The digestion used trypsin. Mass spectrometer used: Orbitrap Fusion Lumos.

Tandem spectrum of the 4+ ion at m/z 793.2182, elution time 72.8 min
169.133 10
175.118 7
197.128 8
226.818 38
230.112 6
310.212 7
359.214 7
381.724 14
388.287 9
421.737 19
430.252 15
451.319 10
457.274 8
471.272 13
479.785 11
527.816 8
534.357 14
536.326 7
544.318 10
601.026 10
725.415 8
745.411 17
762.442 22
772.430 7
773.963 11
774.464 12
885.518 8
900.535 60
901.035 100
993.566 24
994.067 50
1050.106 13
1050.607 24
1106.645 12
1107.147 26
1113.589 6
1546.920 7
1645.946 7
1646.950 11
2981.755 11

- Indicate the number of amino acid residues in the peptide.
  Its length is 25 residues.

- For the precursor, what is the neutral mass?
  Applying (m/z − 1.00728) × 4 yields 3168.844 Da.

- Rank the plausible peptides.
  1. TK(+304.21)NNPVLIGEPGVGK(+304.21)TAIVEGLAQR 99%

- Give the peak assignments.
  {"169.133": "int PV-CO", "175.118": "y1", "197.128": "int PV", "310.212": "int PVL", "381.724": "b4^2", "421.737": "b5-NH3^2", "430.252": "b5^2", "471.272": "b6-NH3^2", "479.785": "b6^2", "527.816": "b7-NH3^2", "534.357": "b2", "536.326": "b7^2", "544.318": "y5", "725.415": "b11-H2O^2", "745.411": "b4-NH3", "762.442": "b4", "772.430": "y7", "773.963": "y12^2", "774.464": "y12^2+i", "885.518": "y8", "900.535": "y15^2", "901.035": "y15^2+i", "993.566": "y17^2", "994.067": "y17^2+i", "1050.106": "y18^2", "1050.607": "y18^2+i", "1106.645": "y19^2", "1107.147": "y19^2+i", "1546.920": "y12"}